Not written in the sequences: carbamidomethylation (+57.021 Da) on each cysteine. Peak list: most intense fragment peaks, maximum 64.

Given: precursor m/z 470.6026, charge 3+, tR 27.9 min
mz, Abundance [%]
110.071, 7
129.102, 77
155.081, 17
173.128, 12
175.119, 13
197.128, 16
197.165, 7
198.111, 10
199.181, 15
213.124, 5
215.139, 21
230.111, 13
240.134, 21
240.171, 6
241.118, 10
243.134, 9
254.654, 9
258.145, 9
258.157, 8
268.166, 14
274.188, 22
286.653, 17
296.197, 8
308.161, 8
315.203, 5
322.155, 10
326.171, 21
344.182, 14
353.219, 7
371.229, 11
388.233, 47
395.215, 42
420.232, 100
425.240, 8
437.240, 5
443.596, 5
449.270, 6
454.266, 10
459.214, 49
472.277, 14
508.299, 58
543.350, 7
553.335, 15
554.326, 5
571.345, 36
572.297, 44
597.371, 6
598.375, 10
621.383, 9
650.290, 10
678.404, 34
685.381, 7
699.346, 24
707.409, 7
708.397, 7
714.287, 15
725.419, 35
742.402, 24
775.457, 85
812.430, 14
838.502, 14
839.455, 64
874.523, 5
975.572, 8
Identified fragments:
y1 +R: 175.119
y2 +M(ox): 322.155
y3 +H: 459.214
y3^2: 230.111
y4 +L: 572.297
y4^2: 286.653
y5 +I: 685.381
y6 +G: 742.402
y7 +P: 839.455
y7^2: 420.232
b2 +KE: 258.145
b3 +I: 371.229
b4 +T: 472.277
b5 +V: 571.345
b7 +PG: 725.419
b8 +I: 838.502
y2-64: 258.157
y3-64: 395.215
y3-64^2: 198.111
y4-64: 508.299
y4-64^2: 254.654
y5-64: 621.383
y6-64: 678.404
y7-64: 775.457
y7-64^2: 388.233
y8-64: 874.523
y9-64: 975.572
b2-18: 240.134
b2-17: 241.118
b3-18: 353.219
b4-18: 454.266
b5-18: 553.335
b7-18: 707.409
b7-17: 708.397
a5: 543.350
parent-64^3: 449.270
int(PG): 155.081
int(VP): 197.128
int(IT): 215.139
int(EI): 243.134
int(PGI): 268.166
int(EIT-18): 326.171
int(EIT): 344.182
immonium H: 110.071
ID: KEITVPGILHM(ox)R
Conf.: 0.99
PTMs: oxidation on M11
Elemental formula: C62H108N18O17S
Calculated mass: 1408.7861 Da
Error: -0.1 ppm
Intensity explained: 79%
Bonds covered: 10 of 11
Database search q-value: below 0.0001

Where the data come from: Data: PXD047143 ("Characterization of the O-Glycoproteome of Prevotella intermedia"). Sample organism: Prevotella intermedia ATCC 25611 = DSM 20706. Experimental condition: strain: ATCC 25611. Peptides were produced with trypsin as the protease. These spectra were measured on Orbitrap Fusion Lumos.